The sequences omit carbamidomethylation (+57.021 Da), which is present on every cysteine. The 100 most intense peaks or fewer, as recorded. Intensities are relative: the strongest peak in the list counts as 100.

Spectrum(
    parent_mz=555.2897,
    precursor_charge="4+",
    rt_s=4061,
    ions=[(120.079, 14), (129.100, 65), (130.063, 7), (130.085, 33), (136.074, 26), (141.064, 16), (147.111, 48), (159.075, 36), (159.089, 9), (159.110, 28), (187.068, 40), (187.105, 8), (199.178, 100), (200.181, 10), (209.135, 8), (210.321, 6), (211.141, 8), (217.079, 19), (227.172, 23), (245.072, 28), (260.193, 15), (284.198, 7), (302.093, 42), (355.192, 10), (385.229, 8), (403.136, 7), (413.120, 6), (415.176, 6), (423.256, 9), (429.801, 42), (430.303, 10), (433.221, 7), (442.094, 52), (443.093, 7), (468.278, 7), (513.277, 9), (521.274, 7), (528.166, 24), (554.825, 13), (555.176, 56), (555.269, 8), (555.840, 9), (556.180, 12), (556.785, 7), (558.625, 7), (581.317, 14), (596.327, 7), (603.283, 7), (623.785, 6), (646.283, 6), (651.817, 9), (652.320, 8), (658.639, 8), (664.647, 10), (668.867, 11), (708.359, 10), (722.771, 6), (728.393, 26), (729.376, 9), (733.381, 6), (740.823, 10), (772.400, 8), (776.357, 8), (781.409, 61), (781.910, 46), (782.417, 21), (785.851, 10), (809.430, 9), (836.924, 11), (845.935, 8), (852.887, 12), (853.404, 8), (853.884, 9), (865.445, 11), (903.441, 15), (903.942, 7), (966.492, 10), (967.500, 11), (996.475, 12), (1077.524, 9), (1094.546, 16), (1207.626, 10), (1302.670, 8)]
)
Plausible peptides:
1. LLGEDEPEKLQTHFSAYIK: 99%
Mods: none
Chemical formula: C101H156N24O32
Calculated monoisotopic mass: 2217.1317 Da
Error: -0.9 ppm
Cleavages seen: 14 of 18
Neutral mass: 2217.130 Da
Ion assignments: y1 (147.111), y2 (260.193), y3 (423.256), y5 (581.317), y6 (728.393), y7 (865.445), y7(2+) (433.221), y8 (966.492), y9 (1094.546), y10 (1207.626), y13(2+) (781.409), y13(3+) (521.274), y14(2+) (845.935), y15(2+) (903.441), y17(2+) (996.475), y17(3+) (664.647), b2 (227.172), b3 (284.198), y1-H2O (129.100), y1-NH3 (130.085), y9-NH3 (1077.524), y13-H2O(2+) (772.400), y14-H2O(2+) (836.924), a2 (199.178), int SA-H2O (141.064), int SA (159.075), int GE (187.068), int ED-CO (217.079), int ED (245.072), int GED (302.093), int PEK (355.192), int LGED (415.176), int PEKL (468.278), Imm-F (120.079), Imm-Y (136.074), a2 13C (200.181), y13(2+) 13C (781.910), y13(2+) 13C2 (782.417), y15(2+) 13C (903.942), y8 13C (967.500)

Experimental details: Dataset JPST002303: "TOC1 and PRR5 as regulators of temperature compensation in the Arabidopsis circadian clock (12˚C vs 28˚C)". Sample from Arabidopsis thaliana. Proteins were cut into peptides with trypsin. Fragmentation: HCD; instrument: Orbitrap Exploris 480.